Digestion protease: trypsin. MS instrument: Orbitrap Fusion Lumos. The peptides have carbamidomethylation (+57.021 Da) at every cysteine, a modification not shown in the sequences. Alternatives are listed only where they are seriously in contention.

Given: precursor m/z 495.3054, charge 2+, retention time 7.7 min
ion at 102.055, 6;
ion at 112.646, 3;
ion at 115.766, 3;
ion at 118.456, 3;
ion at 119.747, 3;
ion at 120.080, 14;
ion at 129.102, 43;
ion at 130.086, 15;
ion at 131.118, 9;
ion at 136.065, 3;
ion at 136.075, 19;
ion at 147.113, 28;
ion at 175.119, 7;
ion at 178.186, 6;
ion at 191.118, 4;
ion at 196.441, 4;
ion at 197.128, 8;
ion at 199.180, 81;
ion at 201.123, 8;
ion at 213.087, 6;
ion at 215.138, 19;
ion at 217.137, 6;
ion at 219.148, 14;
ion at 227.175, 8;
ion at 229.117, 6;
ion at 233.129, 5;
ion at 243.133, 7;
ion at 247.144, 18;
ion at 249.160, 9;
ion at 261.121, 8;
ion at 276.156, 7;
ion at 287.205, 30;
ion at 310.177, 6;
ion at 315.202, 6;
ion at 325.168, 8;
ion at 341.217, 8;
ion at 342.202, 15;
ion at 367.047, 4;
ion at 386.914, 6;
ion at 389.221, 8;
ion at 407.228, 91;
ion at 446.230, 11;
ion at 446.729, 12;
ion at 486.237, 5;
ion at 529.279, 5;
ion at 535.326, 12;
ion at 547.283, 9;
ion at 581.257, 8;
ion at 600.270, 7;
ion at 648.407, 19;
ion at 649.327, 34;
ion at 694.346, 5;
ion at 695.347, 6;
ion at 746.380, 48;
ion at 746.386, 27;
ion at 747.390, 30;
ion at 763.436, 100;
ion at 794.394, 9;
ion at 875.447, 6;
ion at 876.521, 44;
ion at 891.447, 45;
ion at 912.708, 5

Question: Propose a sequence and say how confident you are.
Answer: LLDLKPYK
ID confidence: 0.99

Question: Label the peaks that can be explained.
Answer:
147.113	y1
310.177	y2
407.228	y3
535.326	y4
648.407	y5
763.436	y6
876.521	y7
227.175	b2
342.202	b3
129.102	y1-H2O
130.086	y1-NH3
389.221	y3-H2O
199.180	a2
201.123	int. LD-CO
229.117	int. LD
233.129	int. PY-CO
261.121	int. PY
136.075	Y immonium

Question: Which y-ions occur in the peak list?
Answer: y1, y2, y3, y4, y5, y6 and y7.

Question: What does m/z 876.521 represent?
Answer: Identity of m/z 876.521: y7 - the last 7 residues (LDLKPYK), charge 1+.